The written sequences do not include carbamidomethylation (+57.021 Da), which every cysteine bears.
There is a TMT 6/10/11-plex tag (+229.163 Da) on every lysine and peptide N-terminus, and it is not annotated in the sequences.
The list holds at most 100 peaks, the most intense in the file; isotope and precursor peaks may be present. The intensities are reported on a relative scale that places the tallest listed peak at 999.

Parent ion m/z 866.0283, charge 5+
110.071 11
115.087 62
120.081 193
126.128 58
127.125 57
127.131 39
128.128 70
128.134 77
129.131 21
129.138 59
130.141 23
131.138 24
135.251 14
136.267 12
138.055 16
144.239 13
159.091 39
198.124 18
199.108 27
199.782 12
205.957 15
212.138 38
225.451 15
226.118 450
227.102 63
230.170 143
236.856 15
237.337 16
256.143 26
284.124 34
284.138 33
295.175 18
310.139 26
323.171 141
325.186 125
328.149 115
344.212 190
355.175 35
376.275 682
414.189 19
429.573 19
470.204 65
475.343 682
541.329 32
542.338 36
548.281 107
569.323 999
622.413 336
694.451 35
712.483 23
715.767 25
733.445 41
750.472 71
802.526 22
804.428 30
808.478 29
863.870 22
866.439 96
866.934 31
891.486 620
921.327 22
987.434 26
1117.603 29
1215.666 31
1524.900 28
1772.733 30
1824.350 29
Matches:
- NPQPPQPQVPETPWADEGGSVYHLTDEDFDQFVK [60%]
Neutral mass: 4325.105 Da
Fragment annotation: 110.071 imm H, 120.081 imm F, 126.128 tag reporter, 127.125 tag reporter, 127.131 tag reporter, 128.128 tag reporter, 128.134 tag reporter, 129.131 tag reporter, 129.138 tag reporter, 130.141 tag reporter, 131.138 tag reporter, 159.091 imm W, 198.124 int PQ-CO, 199.108 int TP, 226.118 int PQ, 227.102 int PE, 230.170 cleaved tag, 256.143 int PW-CO, 284.138 int PW, 310.139 int PET-H2O, 323.171 int PQP, 325.186 int PQV, 328.149 int PET, 344.212 b1, 355.175 int PWA, 376.275 y1, 470.204 int PWAD, 475.343 y2, 541.329 a3, 548.281 int PQPPQ, 569.323 b3, 622.413 y3, 733.445 y4-NH3, 750.472 y4, 891.486 b6, 1215.666 b9

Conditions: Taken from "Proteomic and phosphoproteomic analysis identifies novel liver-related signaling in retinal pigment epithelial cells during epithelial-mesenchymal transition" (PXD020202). The analysed material came from Homo sapiens. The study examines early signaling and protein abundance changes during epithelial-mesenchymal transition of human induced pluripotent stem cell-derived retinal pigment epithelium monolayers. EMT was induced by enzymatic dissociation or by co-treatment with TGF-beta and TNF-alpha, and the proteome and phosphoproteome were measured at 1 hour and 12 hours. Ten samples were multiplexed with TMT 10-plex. The sample: strain: hiPSC-derived retinal pigment epithelium (from IMR-90 fibroblast iPSCs); material: cells. Digestion was done with trypsin. Run on Q Exactive. Fragment m/z values are singly charged equivalents where a charge could be assigned, and as recorded otherwise.